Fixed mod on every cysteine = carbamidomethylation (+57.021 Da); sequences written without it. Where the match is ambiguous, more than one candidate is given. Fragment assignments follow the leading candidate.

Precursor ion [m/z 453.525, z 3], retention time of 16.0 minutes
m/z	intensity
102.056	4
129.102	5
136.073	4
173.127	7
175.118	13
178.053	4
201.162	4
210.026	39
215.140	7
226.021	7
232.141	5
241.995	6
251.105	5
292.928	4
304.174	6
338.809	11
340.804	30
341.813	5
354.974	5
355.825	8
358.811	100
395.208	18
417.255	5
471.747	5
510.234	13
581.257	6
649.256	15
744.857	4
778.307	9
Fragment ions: 175.118 -> y1 +R, 232.141 -> y2 +G, 395.208 -> y3 +Y, 510.234 -> y4 +D, 581.257 -> y5 +A, 304.174 -> b2 +FR, 649.256 -> b5 +DDD, 778.307 -> b6 +E, 102.056 -> immonium E, 136.073 -> immonium Y
Sequences that fit: {"FRDDDEADYGR": "99%"}
PTMs: none
Molecular formula: C56H79N17O23
Calculated monoisotopic mass: 1357.5535 Da
Cleavages seen: 7 of 10
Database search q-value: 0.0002
Protein: Regulatory protein MsrR (SP_1368, A0A0H2UQH2)
Observed mass: 1357.553 Da

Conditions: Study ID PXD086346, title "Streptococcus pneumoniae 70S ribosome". The sample comes from Streptococcus pneumoniae TIGR4. Sample details: strain: TIGR4; material: purified 70S ribosome; genotype: wild type; extract: in-gel trypsin digest, three gel slices. Proteins were digested with trypsin. Spectrometer: Q Exactive HF.